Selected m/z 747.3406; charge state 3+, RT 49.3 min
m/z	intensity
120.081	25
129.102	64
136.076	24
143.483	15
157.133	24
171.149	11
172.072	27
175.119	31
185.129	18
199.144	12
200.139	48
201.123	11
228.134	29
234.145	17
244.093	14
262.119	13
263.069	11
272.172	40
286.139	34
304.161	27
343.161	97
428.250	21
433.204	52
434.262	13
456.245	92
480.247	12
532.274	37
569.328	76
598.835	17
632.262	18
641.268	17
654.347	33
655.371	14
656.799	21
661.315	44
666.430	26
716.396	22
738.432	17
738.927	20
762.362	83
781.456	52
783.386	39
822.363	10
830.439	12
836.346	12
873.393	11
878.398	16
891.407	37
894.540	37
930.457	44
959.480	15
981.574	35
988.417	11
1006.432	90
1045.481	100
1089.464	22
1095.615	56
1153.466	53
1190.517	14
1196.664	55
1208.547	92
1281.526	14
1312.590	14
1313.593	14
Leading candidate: (cam)-VADILFNEQM(ox)DETEVEER
Certainty: 0.60
Not ruled out: none in contention
What each peak is:
120.081	25	Imm-F
129.102	64	a1
136.076	24	?
143.483	15	?
157.133	24	?
171.149	11	?
172.072	27	?
175.119	31	y1
185.129	18	?
199.144	12	?
200.139	48	a2
201.123	11	?
228.134	29	b2
234.145	17	?
244.093	14	internal NE
262.119	13	internal FN
263.069	11	internal M(ox)D
272.172	40	?
286.139	34	?
304.161	27	y2
343.161	97	b3
428.250	21	a4
433.204	52	y3
434.262	13	?
456.245	92	b4
480.247	12	?
532.274	37	y4
569.328	76	b5
598.835	17	?
632.262	18	y10-H2O++
641.268	17	y10++
654.347	33	?
655.371	14	?
656.799	21	?
661.315	44	y5
666.430	26	?
716.396	22	b6
738.432	17	?
738.927	20	?
762.362	83	y6
781.456	52	?
783.386	39	?
822.363	10	?
830.439	12	b7
836.346	12	y13++
873.393	11	y7-H2O
878.398	16	?
891.407	37	y7
894.540	37	?
930.457	44	?
959.480	15	b8
981.574	35	?
988.417	11	y8-H2O
1006.432	90	y8
1045.481	100	?
1089.464	22	y9-CH4SO
1095.615	56	?
1153.466	53	y9
1190.517	14	?
1196.664	55	?
1208.547	92	?
1281.526	14	y10
1312.590	14	?
1313.593	14	?

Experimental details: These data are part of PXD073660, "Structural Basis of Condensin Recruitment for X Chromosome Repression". The sample comes from Caenorhabditis elegans. Protein digestion was performed with trypsin. Analysis was carried out on Orbitrap Ascend.